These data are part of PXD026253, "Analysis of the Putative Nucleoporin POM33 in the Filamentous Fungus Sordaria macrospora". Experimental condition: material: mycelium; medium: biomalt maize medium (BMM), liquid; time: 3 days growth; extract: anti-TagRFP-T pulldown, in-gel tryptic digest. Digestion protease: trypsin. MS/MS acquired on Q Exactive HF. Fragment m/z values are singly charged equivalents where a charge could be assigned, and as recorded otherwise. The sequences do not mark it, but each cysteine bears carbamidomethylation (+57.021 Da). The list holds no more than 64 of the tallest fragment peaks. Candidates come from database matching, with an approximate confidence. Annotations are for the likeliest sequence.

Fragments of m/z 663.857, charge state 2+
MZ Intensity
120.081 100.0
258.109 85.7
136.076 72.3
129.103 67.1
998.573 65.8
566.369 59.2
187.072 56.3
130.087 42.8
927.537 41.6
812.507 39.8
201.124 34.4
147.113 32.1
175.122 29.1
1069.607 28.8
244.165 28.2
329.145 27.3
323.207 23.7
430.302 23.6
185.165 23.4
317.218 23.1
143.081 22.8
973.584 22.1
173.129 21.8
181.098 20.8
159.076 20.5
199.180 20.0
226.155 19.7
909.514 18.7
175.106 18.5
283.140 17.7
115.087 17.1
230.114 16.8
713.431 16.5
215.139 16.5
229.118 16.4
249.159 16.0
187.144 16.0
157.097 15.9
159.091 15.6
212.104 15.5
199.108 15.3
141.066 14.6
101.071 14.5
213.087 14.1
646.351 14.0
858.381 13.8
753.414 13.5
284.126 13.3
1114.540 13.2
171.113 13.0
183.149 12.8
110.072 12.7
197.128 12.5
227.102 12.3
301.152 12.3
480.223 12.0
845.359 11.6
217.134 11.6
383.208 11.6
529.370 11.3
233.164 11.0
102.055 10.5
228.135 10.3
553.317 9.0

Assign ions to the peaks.
- 129.10: y1-H2O
- 130.09: y1-NH3
- 147.11: y1
- 159.08: a2
- 159.09: imm(W)
- 187.07: b2
- 230.11: a3
- 258.11: b3
- 284.13: internal AS[+27.9949]P
- 301.15: a4
- 317.22: y3
- 329.15: b4
- 383.21: internal PWV
- 430.30: y4
- 529.37: y5
- 553.32: internal PWVIG
- 812.51: y7
- 909.51: y8-H2O
- 927.54: y8
- 998.57: y9
- 1069.61: y10

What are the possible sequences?
ADAAAS[+27.9949]PWVIGIK, probability 0.90

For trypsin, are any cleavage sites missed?
The peptide contains none.

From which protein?
Amino acid permease/ SLC12A domain-containing protein (SMACR_09625, A0A8S8ZFP5), residues 327 to 339.

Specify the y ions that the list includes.
y1, y3, y4, y5, y7, y8, y9 and y10.

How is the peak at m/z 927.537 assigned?
The signal at m/z 927.537 is annotated y8: the last 8 residues (SPWVIGIK), charge 1+.